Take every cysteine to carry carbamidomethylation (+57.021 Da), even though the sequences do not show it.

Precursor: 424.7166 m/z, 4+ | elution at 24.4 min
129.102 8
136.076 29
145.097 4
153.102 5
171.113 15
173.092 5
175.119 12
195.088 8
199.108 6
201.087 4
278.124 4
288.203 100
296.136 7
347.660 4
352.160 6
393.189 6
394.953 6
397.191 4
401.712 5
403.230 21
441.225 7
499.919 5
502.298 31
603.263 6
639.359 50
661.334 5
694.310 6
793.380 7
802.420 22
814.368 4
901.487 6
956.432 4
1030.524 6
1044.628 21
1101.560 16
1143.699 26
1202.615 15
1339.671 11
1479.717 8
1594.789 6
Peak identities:
136.076 imm(Y)
145.097 internal-TA-CO
171.113 a2
173.092 internal-TA
175.119 y1
195.088 internal-GH
199.108 b2
201.087 internal-AE
278.124 internal-TGH-H2O
288.203 y2
296.136 internal-TGH
352.160 internal-HVD
393.189 internal-PTGH
401.712 y6^2
403.230 y3
499.919 y13^3
502.298 y4
639.359 y5
661.334 y11-H2O^2
802.420 y6
901.487 y7
1030.524 y8
1101.560 y9
1202.615 y10
1339.671 y11
1594.789 y14
Proposed peptide: TPTGHTAEVYHVDLR
Confidence: very strong
Modifications: none; Formula: C74H114N22O24; Calculated monoisotopic mass: 1694.8376 Da; Mass error: -0.2 ppm; Intensity explained: 78%; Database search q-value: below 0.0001; Source protein: ER membrane protein complex subunit 1 (SMACR_01299, A0A8S8ZUR7); Location: 300-314; Residues the ladder does not order: T3-G4

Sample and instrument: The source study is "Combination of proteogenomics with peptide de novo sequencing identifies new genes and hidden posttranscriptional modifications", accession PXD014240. The sample was taken from Sordaria macrospora. Proteins were cut into peptides with trypsin.